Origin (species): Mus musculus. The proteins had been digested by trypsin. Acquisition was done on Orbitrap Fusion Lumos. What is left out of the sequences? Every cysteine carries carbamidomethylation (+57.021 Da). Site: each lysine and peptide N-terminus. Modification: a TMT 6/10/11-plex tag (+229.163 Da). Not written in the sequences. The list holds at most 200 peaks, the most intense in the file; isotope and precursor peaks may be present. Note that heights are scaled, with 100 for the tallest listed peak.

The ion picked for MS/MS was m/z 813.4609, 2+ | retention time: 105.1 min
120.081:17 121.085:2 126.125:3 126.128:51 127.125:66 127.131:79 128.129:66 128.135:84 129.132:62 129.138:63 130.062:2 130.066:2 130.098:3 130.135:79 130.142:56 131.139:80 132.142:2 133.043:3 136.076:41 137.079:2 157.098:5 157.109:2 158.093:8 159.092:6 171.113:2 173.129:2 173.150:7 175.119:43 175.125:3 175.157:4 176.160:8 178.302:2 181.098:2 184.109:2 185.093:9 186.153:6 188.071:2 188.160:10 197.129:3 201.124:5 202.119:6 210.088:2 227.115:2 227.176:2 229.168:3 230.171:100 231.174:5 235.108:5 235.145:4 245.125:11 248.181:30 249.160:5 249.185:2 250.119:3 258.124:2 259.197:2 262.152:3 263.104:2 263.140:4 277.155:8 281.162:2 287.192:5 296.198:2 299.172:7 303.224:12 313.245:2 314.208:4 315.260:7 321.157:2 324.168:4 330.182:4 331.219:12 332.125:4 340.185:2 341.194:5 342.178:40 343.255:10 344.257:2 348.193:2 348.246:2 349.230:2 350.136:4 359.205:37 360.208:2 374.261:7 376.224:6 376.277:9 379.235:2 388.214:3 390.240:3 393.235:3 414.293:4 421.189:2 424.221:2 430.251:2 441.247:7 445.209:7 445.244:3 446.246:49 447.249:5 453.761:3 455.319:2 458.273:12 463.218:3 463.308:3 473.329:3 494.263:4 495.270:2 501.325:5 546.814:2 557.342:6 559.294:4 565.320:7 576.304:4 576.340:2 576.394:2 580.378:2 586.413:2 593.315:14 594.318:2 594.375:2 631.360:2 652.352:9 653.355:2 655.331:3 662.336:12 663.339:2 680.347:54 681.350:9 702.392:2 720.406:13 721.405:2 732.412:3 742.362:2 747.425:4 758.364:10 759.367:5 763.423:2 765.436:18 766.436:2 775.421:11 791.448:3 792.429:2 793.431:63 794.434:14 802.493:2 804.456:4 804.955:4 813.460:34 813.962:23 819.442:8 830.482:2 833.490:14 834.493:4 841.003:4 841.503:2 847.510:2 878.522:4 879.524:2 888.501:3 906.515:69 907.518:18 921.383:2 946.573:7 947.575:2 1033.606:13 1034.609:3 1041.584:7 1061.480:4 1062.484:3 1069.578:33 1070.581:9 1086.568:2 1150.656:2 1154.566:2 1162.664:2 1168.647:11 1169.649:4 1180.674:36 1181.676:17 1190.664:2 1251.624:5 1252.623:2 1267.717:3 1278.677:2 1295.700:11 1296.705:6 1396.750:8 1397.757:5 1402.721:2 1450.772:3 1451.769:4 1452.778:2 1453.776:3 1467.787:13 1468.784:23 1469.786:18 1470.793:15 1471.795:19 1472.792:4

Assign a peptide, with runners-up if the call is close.
TDFSILYVVPSR [0.99]

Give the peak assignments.
120.081 [immonium F]; 121.085 [immonium F 13C]; 126.125 [tag reporter]; 126.128 [tag reporter]; 127.125 [tag reporter]; 127.131 [tag reporter]; 128.129 [tag reporter]; 128.135 [tag reporter]; 129.132 [tag reporter]; 129.138 [tag reporter]; 130.135 [tag reporter]; 130.142 [tag reporter]; 131.139 [tag reporter]; 132.142 [tag reporter 13C]; 136.076 [immonium Y]; 137.079 [immonium Y 13C]; 157.098 [PS-CO internal]; 157.109 [y1-H2O]; 158.093 [y1-NH3]; 173.129 [SI-CO internal]; 175.119 [y1]; 185.093 [PS internal]; 197.129 [VP internal]; 201.124 [SI internal]; 227.176 [IL internal]; 230.171 [tag ion]; 231.174 [tag ion 13C]; 235.108 [FS internal]; 235.145 [YV-CO internal]; 245.125 [y2-NH3]; 249.160 [LY-CO internal]; 262.152 [y2]; 263.104 [DF internal]; 263.140 [YV internal]; 277.155 [LY internal]; 296.198 [VVP internal]; 303.224 [a1]; 314.208 [SIL internal]; 330.182 [FSI-H2O internal]; 331.219 [b1]; 332.125 [DFS-H2O internal]; 341.194 [y3-H2O]; 342.178 [y3-NH3]; 348.193 [FSI internal]; 350.136 [DFS internal]; 359.205 [y3]; 360.208 [y3 13C]; 376.224 [LYV internal]; 390.240 [ILY internal]; 441.247 [y4-NH3]; 446.246 [b2]; 447.249 [b2 13C]; 458.273 [y4]; 463.218 [DFSI internal]; 557.342 [y5]; 565.320 [a3]; 593.315 [b3]; 594.318 [b3 13C]; 652.352 [a4]; 653.355 [a4 13C]; 662.336 [b4-H2O]; 663.339 [b4-H2O 13C]; 680.347 [b4]; 681.350 [b4 13C]; 702.392 [y6-H2O]; 720.406 [y6]; 721.405 [y6 13C]; 765.436 [a5]; 766.436 [a5 13C]; 775.421 [b5-H2O]; 793.431 [b5]; 794.434 [b5 13C]; 804.456 [prec-H2O²⁺]; 804.955 [prec-H2O²⁺ 13C]; 813.460 [prec²⁺]; 813.962 [prec²⁺ 13C]; 833.490 [y7]; 834.493 [y7 13C]; 878.522 [a6]; 879.524 [a6 13C]; 888.501 [b6-H2O]; 906.515 [b6]; 907.518 [b6 13C]; 946.573 [y8]; 947.575 [y8 13C]; 1033.606 [y9]; 1034.609 [y9 13C]; 1041.584 [a7]; 1069.578 [b7]; 1070.581 [b7 13C]; 1162.664 [y10-H2O]; 1168.647 [b8]; 1169.649 [b8 13C]; 1180.674 [y10]; 1181.676 [y10 13C]; 1267.717 [b9]; 1278.677 [y11-NH3]; 1295.700 [y11]; 1296.705 [y11 13C]
Another precursor seems to contribute: LASLSEKPPAIDWAYYR (3+), giving 414.293 [b2]; 501.325 [b3]; 758.364 [y5]; 830.482 [b6]; 1154.566 [y9]; 1251.624 [y10]